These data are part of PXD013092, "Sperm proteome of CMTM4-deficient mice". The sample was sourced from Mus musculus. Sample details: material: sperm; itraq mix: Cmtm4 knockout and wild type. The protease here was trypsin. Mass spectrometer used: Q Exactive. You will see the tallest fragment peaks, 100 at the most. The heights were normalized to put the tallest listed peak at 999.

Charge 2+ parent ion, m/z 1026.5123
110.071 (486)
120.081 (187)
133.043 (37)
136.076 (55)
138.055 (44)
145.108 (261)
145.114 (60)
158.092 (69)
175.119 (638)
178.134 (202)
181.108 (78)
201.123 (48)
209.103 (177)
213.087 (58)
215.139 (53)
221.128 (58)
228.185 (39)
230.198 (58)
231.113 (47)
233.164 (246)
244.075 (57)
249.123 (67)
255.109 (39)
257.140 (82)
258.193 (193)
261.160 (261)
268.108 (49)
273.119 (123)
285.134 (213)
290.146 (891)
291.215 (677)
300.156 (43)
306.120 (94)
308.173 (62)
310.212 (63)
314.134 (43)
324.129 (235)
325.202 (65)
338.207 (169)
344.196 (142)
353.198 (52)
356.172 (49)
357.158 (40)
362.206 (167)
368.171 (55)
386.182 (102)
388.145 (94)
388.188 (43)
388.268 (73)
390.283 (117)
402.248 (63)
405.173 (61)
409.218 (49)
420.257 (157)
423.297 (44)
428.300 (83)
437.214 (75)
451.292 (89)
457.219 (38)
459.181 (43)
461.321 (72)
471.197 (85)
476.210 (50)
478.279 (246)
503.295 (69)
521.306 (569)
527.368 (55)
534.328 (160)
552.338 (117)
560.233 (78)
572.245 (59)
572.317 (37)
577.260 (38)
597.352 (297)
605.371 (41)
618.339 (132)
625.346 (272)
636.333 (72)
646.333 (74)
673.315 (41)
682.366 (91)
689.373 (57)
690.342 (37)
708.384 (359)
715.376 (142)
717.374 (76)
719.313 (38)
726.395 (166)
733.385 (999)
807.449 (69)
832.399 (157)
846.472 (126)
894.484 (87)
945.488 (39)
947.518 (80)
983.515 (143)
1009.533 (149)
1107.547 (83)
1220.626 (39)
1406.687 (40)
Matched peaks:
  291.215 y1 +K(+144.10)
  420.257 y2 +E
  521.306 y3 +T
  636.333 y4 +D
  733.385 y5 +P
  846.472 y6 +L
  947.518 y7 +T
  1107.547 y8 +C(+57.02)
  1220.626 y9 +I
  1406.687 y11 +AD
  261.160 b2 +LF
  362.206 b3 +T
  646.333 b5 +FH
  717.374 b6 +A
  832.399 b7 +D
  945.488 b8 +I
  402.248 y2-18
  503.295 y3-18
  715.376 y5-18
  344.196 b3-18
  233.164 a2
  618.339 a5
  689.373 a6
  300.156 int(ADI)
  314.134 int(PDT)
  324.129 int(HAD)
  356.172 int(FHA)
  368.171 int(TFH-18)
  386.182 int(TFH)
  437.214 int(HADI)
  457.219 int(TFHA)
  471.197 int(FHAD)
  110.071 immonium H
  120.081 immonium F
  133.043 immonium C(cam)
  145.108 whole tag
Assignment: LFTFHADIC(+57.02)TLPDTEK(+144.10)
Reliability: secure
Other candidates: nothing close
Calculated monoisotopic mass: 2051.0156 Da
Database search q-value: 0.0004
Precursor neutral mass: 2051.010 Da